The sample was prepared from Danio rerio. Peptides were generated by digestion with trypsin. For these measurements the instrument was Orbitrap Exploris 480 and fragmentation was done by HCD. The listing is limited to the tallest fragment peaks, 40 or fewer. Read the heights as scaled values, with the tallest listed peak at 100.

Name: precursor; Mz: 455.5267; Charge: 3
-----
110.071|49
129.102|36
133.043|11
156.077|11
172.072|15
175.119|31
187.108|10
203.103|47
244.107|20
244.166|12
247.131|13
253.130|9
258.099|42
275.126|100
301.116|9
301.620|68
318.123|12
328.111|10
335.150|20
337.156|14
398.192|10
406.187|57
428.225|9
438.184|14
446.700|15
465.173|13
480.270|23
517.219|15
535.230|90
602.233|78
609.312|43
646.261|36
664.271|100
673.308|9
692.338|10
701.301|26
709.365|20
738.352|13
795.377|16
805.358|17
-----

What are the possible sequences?
HHPDDVEEAC[Carbamidomethyl]R (99%)

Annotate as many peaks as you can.
imm(H) 110.071
imm(C(cam)) 133.043
y1+ 175.119
b4++ 244.107
a2+ 247.131
b2+ 275.126
b5++ 301.620
y2-NH3+ 318.123
y2+ 335.150
y3+ 406.187
internal-HPDD 465.173
y4-H2O+ 517.219
y4+ 535.230
b5+ 602.233
y5-H2O+ 646.261
y5+ 664.271
a6+ 673.308
b6+ 701.301

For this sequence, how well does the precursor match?
Error in ppm: +0.6 (calculated m/z 455.5264).

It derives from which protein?
Aldo-keto reductase family 1 member A1-A (akr1a1a, Q6AZW2), residues 85 to 95.

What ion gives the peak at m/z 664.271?
Peak at m/z 664.271, assigned y5+: the last 5 residues (EEACR), charge 1+.

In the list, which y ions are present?
y1, y2, y3, y4 and y5.